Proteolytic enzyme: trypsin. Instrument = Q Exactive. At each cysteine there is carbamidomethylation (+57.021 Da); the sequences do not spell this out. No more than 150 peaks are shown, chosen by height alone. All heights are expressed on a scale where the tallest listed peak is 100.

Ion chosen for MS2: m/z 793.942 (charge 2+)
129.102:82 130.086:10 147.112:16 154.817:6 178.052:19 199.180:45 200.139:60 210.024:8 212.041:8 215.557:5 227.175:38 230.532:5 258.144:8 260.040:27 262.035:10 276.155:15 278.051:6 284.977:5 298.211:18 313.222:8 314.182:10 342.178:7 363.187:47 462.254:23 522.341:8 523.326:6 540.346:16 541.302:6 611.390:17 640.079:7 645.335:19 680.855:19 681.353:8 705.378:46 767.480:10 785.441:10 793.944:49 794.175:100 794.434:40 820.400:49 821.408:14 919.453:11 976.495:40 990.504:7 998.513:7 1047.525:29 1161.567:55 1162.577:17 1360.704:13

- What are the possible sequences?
  LIAKNAGVN(+0.98)GSVVSEK (0.99)

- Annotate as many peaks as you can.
  129.102 is y1-H2O | 130.086 is y1-NH3 | 147.112 is y1 | 199.180 is a2 | 200.139 is internal AK | 227.175 is b2 | 258.144 is y2-H2O | 276.155 is y2 | 298.211 is b3 | 313.222 is internal IAK | 314.182 is internal AKN | 342.178 is internal NAGV | 363.187 is y3 | 462.254 is y4 | 522.341 is b5-H2O | 523.326 is b5-NH3 | 540.346 is b5 | 611.390 is b6 | 645.335 is y13²⁺ | 680.855 is y14²⁺ | 681.353 is y14²⁺ 13C | 705.378 is y7 | 767.480 is b8 | 793.944 is precursor²⁺ | 820.400 is y8 | 821.408 is y8 13C | 976.495 is y10 | 1047.525 is y11 | 1161.567 is y12 | 1162.577 is y12 13C | 1360.704 is y14

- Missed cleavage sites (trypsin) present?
  Yes, 1; the enzyme did not cut after K4.